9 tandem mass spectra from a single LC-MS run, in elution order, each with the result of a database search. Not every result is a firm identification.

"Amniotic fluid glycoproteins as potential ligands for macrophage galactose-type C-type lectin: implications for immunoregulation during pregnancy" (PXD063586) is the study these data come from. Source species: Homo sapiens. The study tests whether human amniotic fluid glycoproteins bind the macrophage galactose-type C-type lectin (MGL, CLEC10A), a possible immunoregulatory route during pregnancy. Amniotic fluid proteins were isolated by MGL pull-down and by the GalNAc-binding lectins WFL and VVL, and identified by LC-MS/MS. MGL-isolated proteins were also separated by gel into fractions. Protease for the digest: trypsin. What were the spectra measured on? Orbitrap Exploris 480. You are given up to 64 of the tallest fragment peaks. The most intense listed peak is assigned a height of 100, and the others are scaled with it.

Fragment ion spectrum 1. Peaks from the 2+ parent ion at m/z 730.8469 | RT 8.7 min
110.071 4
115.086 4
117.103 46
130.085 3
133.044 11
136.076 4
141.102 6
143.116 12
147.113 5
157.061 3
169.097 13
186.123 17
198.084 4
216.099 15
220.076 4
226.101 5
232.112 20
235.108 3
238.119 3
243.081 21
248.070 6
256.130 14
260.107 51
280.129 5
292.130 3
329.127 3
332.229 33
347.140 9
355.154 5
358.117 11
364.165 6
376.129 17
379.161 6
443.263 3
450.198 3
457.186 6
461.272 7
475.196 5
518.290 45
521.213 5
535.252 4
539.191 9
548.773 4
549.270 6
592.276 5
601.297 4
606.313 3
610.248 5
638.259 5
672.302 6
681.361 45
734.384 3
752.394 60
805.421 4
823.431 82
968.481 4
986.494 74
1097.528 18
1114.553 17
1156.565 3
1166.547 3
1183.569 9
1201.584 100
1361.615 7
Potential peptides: {"VC(cam)SQYAAYGEK(cam)K": "75%"}
Annotation:
110.071 4 none
115.086 4 none
117.103 46 none
130.085 3 y1-17
133.044 11 immonium C(cam)
136.076 4 immonium Y
141.102 6 none
143.116 12 none
147.113 5 y1
157.061 3 none
169.097 13 none
186.123 17 none
198.084 4 none
216.099 15 internal SQ
220.076 4 internal C(cam)S-28
226.101 5 none
232.112 20 a2
235.108 3 internal YA
238.119 3 none
243.081 21 none
248.070 6 internal C(cam)S
256.130 14 none
260.107 51 b2
280.129 5 none
292.130 3 internal QY
329.127 3 b3-18
332.229 33 y2
347.140 9 b3
355.154 5 none
358.117 11 internal C(cam)SQ-18
364.165 6 none
376.129 17 internal C(cam)SQ
379.161 6 internal SQY
443.263 3 y3-18
450.198 3 internal SQYA
457.186 6 b4-18
461.272 7 y3
475.196 5 b4
518.290 45 y4
521.213 5 none
535.252 4 internal YGEK(cam)
539.191 9 internal C(cam)SQY
548.773 4 y9-18^2+
549.270 6 y9-17^2+
592.276 5 none
601.297 4 y10^2+
606.313 3 none
610.248 5 none
638.259 5 b5
672.302 6 y11-18^2+
681.361 45 y5
734.384 3 y6-18
752.394 60 y6
805.421 4 y7-18
823.431 82 y7
968.481 4 y8-18
986.494 74 y8
1097.528 18 y9-17
1114.553 17 y9
1156.565 3 none
1166.547 3 none
1183.569 9 y10-18
1201.584 100 y10
1361.615 7 y11

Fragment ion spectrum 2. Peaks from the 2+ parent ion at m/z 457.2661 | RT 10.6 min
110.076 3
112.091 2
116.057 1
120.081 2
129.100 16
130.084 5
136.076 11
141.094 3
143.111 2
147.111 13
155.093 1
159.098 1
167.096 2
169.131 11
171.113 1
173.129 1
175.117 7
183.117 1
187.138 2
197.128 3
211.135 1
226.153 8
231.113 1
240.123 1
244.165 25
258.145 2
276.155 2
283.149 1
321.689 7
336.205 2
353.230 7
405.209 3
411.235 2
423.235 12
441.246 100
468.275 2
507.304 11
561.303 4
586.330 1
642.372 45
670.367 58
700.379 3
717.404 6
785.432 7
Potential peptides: {"(+26)-AVRPGYPK": "80%"}
Annotation:
110.076 3 none
112.091 2 none
116.057 1 none
120.081 2 none
129.100 16 none
130.084 5 y1-17
136.076 11 immonium Y
141.094 3 none
143.111 2 none
147.111 13 y1
155.093 1 none
159.098 1 none
167.096 2 none
169.131 11 a2
171.113 1 none
173.129 1 none
175.117 7 none
183.117 1 none
187.138 2 none
197.128 3 b2
211.135 1 none
226.153 8 y2-18
231.113 1 none
240.123 1 none
244.165 25 y2
258.145 2 none
276.155 2 none
283.149 1 none
321.689 7 none
336.205 2 b3-17
353.230 7 b3
405.209 3 none
411.235 2 none
423.235 12 none
441.246 100 none
468.275 2 none
507.304 11 b5
561.303 4 y5
586.330 1 none
642.372 45 a6
670.367 58 b6
700.379 3 y6-17
717.404 6 y6
785.432 7 none

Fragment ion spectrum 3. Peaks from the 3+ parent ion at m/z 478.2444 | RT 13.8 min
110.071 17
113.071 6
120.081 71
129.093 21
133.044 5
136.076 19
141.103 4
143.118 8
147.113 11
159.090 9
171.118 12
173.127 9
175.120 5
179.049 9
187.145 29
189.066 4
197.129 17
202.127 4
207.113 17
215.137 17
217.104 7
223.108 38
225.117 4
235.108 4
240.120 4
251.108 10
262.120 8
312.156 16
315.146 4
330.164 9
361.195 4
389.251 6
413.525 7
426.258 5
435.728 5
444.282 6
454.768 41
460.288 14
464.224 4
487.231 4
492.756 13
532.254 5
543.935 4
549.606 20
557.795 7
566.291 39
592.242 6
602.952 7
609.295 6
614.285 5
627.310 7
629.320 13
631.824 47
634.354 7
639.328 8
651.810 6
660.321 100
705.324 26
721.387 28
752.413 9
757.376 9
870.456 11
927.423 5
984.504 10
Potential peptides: {"LGMFNIQHC(cam)K(cam)K": "35%", "LGMFNIQH(cam)C(cam)KK": "35%"}
Too few site-determining ions to place the modification firmly.
Annotation, taking the likeliest candidate:
110.071 17 immonium H
113.071 6 none
120.081 71 immonium F
129.093 21 none
133.044 5 immonium C(cam)
136.076 19 none
141.103 4 none
143.118 8 a2
147.113 11 y1
159.090 9 none
171.118 12 none
173.127 9 none
175.120 5 none
179.049 9 none
187.145 29 none
189.066 4 none
197.129 17 none
202.127 4 none
207.113 17 none
215.137 17 none
217.104 7 none
223.108 38 none
225.117 4 none
235.108 4 none
240.120 4 none
251.108 10 none
262.120 8 none
312.156 16 none
315.146 4 none
330.164 9 none
361.195 4 none
389.251 6 none
413.525 7 none
426.258 5 none
435.728 5 none
444.282 6 none
454.768 41 none
460.288 14 none
464.224 4 none
487.231 4 none
492.756 13 y7^2+
532.254 5 none
543.935 4 none
549.606 20 none
557.795 7 none
566.291 39 y8^2+
592.242 6 none
602.952 7 none
609.295 6 none
614.285 5 none
627.310 7 none
629.320 13 y4
631.824 47 none
634.354 7 none
639.328 8 none
651.810 6 y10-17^2+
660.321 100 y10^2+
705.324 26 none
721.387 28 none
752.413 9 none
757.376 9 y5
870.456 11 y6
927.423 5 none
984.504 10 y7

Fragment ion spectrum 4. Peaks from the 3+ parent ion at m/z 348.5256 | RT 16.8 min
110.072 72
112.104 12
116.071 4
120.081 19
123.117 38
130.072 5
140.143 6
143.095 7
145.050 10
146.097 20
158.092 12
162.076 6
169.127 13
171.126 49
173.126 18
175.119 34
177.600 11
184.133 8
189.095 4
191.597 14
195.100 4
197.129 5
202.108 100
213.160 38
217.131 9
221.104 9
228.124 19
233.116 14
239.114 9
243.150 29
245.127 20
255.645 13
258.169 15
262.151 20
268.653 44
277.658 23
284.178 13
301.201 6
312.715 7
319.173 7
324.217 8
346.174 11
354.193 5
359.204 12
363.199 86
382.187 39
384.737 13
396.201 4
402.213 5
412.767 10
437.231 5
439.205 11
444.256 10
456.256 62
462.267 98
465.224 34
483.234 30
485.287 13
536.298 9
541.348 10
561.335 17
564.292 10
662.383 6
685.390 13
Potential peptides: {"(+26)-FAHTVVTSR": "80%"}
Annotation:
110.072 72 immonium H
112.104 12 none
116.071 4 none
120.081 19 immonium F
123.117 38 none
130.072 5 none
140.143 6 none
143.095 7 none
145.050 10 none
146.097 20 a1
158.092 12 y1-17
162.076 6 none
169.127 13 none
171.126 49 none
173.126 18 none
175.119 34 y1
177.600 11 none
184.133 8 none
189.095 4 none
191.597 14 b3^2+
195.100 4 none
197.129 5 none
202.108 100 none
213.160 38 none
217.131 9 a2
221.104 9 internal HT-18
228.124 19 none
233.116 14 b4-18^2+
239.114 9 internal HT
243.150 29 none
245.127 20 b2
255.645 13 none
258.169 15 none
262.151 20 y2
268.653 44 none
277.658 23 none
284.178 13 none
301.201 6 none
312.715 7 none
319.173 7 none
324.217 8 none
346.174 11 y3-17
354.193 5 a3
359.204 12 none
363.199 86 y3
382.187 39 b3
384.737 13 none
396.201 4 none
402.213 5 none
412.767 10 none
437.231 5 none
439.205 11 none
444.256 10 y4-18
456.256 62 none
462.267 98 y4
465.224 34 b4-18
483.234 30 b4
485.287 13 none
536.298 9 none
541.348 10 none
561.335 17 y5
564.292 10 b5-18
662.383 6 y6
685.390 13 none

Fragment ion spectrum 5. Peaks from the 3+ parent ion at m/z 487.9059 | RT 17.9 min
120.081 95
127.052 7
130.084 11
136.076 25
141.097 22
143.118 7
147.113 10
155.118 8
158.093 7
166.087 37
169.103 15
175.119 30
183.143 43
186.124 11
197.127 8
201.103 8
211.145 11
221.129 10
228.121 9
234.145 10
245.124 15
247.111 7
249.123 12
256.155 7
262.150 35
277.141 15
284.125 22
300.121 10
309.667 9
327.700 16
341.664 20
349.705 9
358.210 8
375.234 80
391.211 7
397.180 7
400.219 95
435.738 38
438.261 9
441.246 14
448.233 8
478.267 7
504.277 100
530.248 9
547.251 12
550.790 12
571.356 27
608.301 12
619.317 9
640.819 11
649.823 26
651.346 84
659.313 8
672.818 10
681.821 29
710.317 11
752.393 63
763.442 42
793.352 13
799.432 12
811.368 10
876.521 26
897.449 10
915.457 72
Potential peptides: {"VM(ox)DK(cam)YTFELSR": "70%"}
Annotation:
120.081 95 immonium F
127.052 7 none
130.084 11 none
136.076 25 immonium Y
141.097 22 none
143.118 7 none
147.113 10 none
155.118 8 none
158.093 7 y1-17
166.087 37 none
169.103 15 none
175.119 30 y1
183.143 43 none
186.124 11 none
197.127 8 none
201.103 8 none
211.145 11 none
221.129 10 internal TF-28
228.121 9 none
234.145 10 none
245.124 15 y2-17
247.111 7 b2
249.123 12 internal TF
256.155 7 none
262.150 35 y2
277.141 15 none
284.125 22 none
300.121 10 none
309.667 9 none
327.700 16 none
341.664 20 none
349.705 9 none
358.210 8 y3-17
375.234 80 y3
391.211 7 none
397.180 7 b6-18^2+
400.219 95 none
435.738 38 none
438.261 9 none
441.246 14 none
448.233 8 none
478.267 7 none
504.277 100 y4
530.248 9 none
547.251 12 b4
550.790 12 y8^2+
571.356 27 none
608.301 12 y9^2+
619.317 9 none
640.819 11 none
649.823 26 y10-64^2+
651.346 84 y5
659.313 8 none
672.818 10 y10-18^2+
681.821 29 y10^2+
710.317 11 b5
752.393 63 y6
763.442 42 none
793.352 13 b6-18
799.432 12 none
811.368 10 b6
876.521 26 none
897.449 10 y7-18
915.457 72 y7

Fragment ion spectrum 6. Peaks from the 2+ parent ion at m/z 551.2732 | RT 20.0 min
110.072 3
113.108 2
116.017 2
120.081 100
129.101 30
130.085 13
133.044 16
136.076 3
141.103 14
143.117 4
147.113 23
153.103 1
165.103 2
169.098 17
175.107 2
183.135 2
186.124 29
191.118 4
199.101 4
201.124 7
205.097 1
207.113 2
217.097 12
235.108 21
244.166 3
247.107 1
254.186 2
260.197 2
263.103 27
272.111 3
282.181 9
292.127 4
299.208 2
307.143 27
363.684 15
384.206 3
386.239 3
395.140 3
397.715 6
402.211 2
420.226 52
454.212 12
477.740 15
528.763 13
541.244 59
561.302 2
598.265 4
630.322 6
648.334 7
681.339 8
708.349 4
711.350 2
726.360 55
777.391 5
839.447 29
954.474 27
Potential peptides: {"FDIK(cam)SFC(cam)K": "90%"}
Annotation:
110.072 3 none
113.108 2 none
116.017 2 none
120.081 100 immonium F
129.101 30 y1-18
130.085 13 y1-17
133.044 16 immonium C(cam)
136.076 3 none
141.103 14 none
143.117 4 none
147.113 23 y1
153.103 1 none
165.103 2 none
169.098 17 none
175.107 2 none
183.135 2 none
186.124 29 none
191.118 4 none
199.101 4 none
201.124 7 none
205.097 1 none
207.113 2 none
217.097 12 none
235.108 21 a2
244.166 3 none
247.107 1 none
254.186 2 none
260.197 2 none
263.103 27 b2
272.111 3 none
282.181 9 none
292.127 4 none
299.208 2 internal IK(cam)
307.143 27 y2
363.684 15 y5^2+
384.206 3 none
386.239 3 internal IK(cam)S
395.140 3 internal SFC(cam)
397.715 6 none
402.211 2 none
420.226 52 y6^2+
454.212 12 y3
477.740 15 y7^2+
528.763 13 none
541.244 59 y4
561.302 2 b4
598.265 4 none
630.322 6 b5-18
648.334 7 b5
681.339 8 none
708.349 4 y5-18
711.350 2 none
726.360 55 y5
777.391 5 b6-18
839.447 29 y6
954.474 27 y7

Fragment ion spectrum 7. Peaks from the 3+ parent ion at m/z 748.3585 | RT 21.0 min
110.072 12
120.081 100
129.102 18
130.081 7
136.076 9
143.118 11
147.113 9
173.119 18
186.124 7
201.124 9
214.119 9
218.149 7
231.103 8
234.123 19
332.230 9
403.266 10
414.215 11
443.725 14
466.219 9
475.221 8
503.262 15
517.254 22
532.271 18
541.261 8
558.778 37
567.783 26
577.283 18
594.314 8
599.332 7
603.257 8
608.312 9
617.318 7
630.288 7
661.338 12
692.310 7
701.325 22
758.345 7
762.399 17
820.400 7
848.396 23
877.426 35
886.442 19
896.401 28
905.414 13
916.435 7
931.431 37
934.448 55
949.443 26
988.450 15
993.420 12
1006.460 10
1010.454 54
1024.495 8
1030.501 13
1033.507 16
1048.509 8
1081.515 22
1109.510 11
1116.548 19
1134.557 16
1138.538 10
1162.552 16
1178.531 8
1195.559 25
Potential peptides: {"K(cam)LYHSEAFTVNFGDTEEAK": "40%", "(cam)-KLYHSEAFTVNFGDTEEAK": "30%", "KLYH(cam)SEAFTVNFGDTEEAK": "15%"}
Too few site-determining ions to place the modification firmly.
Annotation, taking the likeliest candidate:
110.072 12 immonium H
120.081 100 immonium F
129.102 18 y1-18
130.081 7 none
136.076 9 immonium Y
143.118 11 none
147.113 9 y1
173.119 18 none
186.124 7 internal VN-28
201.124 9 y2-17
214.119 9 internal VN
218.149 7 y2
231.103 8 none
234.123 19 none
332.230 9 none
403.266 10 none
414.215 11 internal LYH
443.725 14 b7^2+
466.219 9 none
475.221 8 none
503.262 15 none
517.254 22 b8^2+
532.271 18 none
541.261 8 none
558.778 37 b9-18^2+
567.783 26 b9^2+
577.283 18 y5
594.314 8 none
599.332 7 b4
603.257 8 none
608.312 9 b10-18^2+
617.318 7 b10^2+
630.288 7 none
661.338 12 none
692.310 7 y6
701.325 22 none
758.345 7 none
762.399 17 none
820.400 7 none
848.396 23 none
877.426 35 none
886.442 19 b7
896.401 28 y8
905.414 13 none
916.435 7 none
931.431 37 none
934.448 55 none
949.443 26 none
988.450 15 none
993.420 12 y9-17
1006.460 10 none
1010.454 54 y9
1024.495 8 none
1030.501 13 none
1033.507 16 b8
1048.509 8 none
1081.515 22 none
1109.510 11 y10
1116.548 19 b9-18
1134.557 16 b9
1138.538 10 none
1162.552 16 none
1178.531 8 none
1195.559 25 none

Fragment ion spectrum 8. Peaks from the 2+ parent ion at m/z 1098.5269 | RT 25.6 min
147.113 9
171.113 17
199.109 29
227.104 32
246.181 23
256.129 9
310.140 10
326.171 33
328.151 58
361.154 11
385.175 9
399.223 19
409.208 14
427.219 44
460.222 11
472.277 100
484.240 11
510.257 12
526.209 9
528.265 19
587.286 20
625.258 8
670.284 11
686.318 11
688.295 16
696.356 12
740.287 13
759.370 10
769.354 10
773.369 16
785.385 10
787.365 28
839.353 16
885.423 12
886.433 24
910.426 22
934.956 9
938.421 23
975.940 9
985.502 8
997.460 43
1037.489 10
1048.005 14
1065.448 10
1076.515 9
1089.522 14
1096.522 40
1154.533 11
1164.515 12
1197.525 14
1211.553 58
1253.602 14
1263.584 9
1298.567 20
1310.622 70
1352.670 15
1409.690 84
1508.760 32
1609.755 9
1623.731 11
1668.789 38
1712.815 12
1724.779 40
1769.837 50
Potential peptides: {"TPEVTC(cam)VVVDVSHE(cam)DPEVK": "60%", "TPEVTC(cam)VVVDVSH(cam)EDPEVK": "5%", "TPEVTC(cam)VVVDVSHED(cam)PEVK": "5%"}
Too few site-determining ions to place the modification firmly.
Annotation, taking the likeliest candidate:
147.113 9 y1
171.113 17 a2
199.109 29 b2
227.104 32 internal PE
246.181 23 y2
256.129 9 none
310.140 10 b3-18
326.171 33 internal PEV
328.151 58 b3
361.154 11 internal VTC(cam)
385.175 9 none
399.223 19 a4
409.208 14 b4-18
427.219 44 b4
460.222 11 internal VTC(cam)V
472.277 100 y4
484.240 11 none
510.257 12 b5-18
526.209 9 none
528.265 19 b5
587.286 20 none
625.258 8 none
670.284 11 b6-18
686.318 11 internal PEVTC(cam)V
688.295 16 b6
696.356 12 none
740.287 13 none
759.370 10 a7
769.354 10 b7-18
773.369 16 y6
785.385 10 none
787.365 28 b7
839.353 16 none
885.423 12 y15^2+
886.433 24 b8
910.426 22 y7
934.956 9 y16^2+
938.421 23 none
975.940 9 b17^2+
985.502 8 b9
997.460 43 y8
1037.489 10 none
1048.005 14 y18^2+
1065.448 10 none
1076.515 9 none
1089.522 14 prec-18^2+
1096.522 40 y9
1154.533 11 none
1164.515 12 none
1197.525 14 none
1211.553 58 y10
1253.602 14 none
1263.584 9 none
1298.567 20 none
1310.622 70 y11
1352.670 15 none
1409.690 84 y12
1508.760 32 y13
1609.755 9 b14
1623.731 11 none
1668.789 38 y14
1712.815 12 none
1724.779 40 b15
1769.837 50 y15

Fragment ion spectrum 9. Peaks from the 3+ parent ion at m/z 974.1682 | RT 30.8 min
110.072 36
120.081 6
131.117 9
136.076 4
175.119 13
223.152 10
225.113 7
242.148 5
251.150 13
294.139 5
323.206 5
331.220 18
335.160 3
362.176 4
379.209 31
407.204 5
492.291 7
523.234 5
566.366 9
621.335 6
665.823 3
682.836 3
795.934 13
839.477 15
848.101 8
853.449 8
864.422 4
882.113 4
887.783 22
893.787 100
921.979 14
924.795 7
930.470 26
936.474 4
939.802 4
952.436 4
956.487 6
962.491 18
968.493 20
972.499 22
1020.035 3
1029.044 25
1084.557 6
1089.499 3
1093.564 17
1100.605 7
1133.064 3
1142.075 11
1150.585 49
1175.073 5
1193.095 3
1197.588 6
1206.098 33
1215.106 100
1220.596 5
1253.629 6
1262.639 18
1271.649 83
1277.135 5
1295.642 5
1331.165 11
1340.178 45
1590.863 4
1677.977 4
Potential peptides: {"LQHLENELTHDIITK(cam)FLENEDRR": "40%", "LQHLENELTHDIITKFLENE(cam)DRR": "10%", "LQHLENELTHDIITKFLE(cam)NEDRR": "10%", "LQHLENELTHDIITKFLENED(cam)RR": "5%"}
Too few site-determining ions to place the modification firmly.
Annotation, taking the likeliest candidate:
110.072 36 immonium H
120.081 6 immonium F
131.117 9 none
136.076 4 none
175.119 13 y1
223.152 10 none
225.113 7 none
242.148 5 b2
251.150 13 internal HL
294.139 5 none
323.206 5 none
331.220 18 y2
335.160 3 none
362.176 4 none
379.209 31 b3
407.204 5 none
492.291 7 b4
523.234 5 none
566.366 9 none
621.335 6 b5
665.823 3 b11^2+
682.836 3 none
795.934 13 y12^2+
839.477 15 none
848.101 8 y20^3+
853.449 8 y13^2+
864.422 4 b7
882.113 4 none
887.783 22 none
893.787 100 y21^3+
921.979 14 none
924.795 7 none
930.470 26 none
936.474 4 y22^3+
939.802 4 none
952.436 4 none
956.487 6 none
962.491 18 none
968.493 20 prec-17^3+
972.499 22 y15^2+
1020.035 3 y16-18^2+
1029.044 25 y16^2+
1084.557 6 y17-18^2+
1089.499 3 none
1093.564 17 y17^2+
1100.605 7 none
1133.064 3 none
1142.075 11 y18-17^2+
1150.585 49 y18^2+
1175.073 5 none
1193.095 3 none
1197.588 6 none
1206.098 33 y19-18^2+
1215.106 100 y19^2+
1220.596 5 none
1253.629 6 none
1262.639 18 y20-18^2+
1271.649 83 y20^2+
1277.135 5 none
1295.642 5 b21^2+
1331.165 11 y21-18^2+
1340.178 45 y21^2+
1590.863 4 y12
1677.977 4 none